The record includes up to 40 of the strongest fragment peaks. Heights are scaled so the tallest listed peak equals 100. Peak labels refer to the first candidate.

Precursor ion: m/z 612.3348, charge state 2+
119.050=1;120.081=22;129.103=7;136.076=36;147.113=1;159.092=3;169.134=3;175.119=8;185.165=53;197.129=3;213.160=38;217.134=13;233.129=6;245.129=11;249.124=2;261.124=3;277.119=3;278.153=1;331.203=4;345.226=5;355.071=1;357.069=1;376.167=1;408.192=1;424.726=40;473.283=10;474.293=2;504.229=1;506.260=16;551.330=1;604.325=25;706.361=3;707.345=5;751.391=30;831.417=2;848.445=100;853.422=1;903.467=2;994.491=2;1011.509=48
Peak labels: 175.119 y1, 345.226 y3, 604.325 y5, 848.445 y7, 424.726 y7++, 1011.509 y8, 506.260 y8++, 213.160 b2, 751.391 b6, 831.417 y7-NH3, 994.491 y8-NH3, 185.165 a2, 217.134 internal-PF-CO, 233.129 internal-YP-CO, 245.129 internal-PF, 261.124 internal-YP, 376.167 internal-PFM, 408.192 internal-YPF, 504.229 internal-PFMQ, 120.081 imm F, 136.076 imm Y
Proposed peptide: VIYPFMQGLR
Probability: 0.99
Modifications: none
Formula: C58H90N14O13S
Explained intensity: 89%
Protein: DENN domain-containing protein 2D (DENND2D, Q9H6A0)
Protein positions: 183-192
Observed mass: 1222.655 Da

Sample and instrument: This sample is of Homo sapiens origin. The fragmentation method was HCD.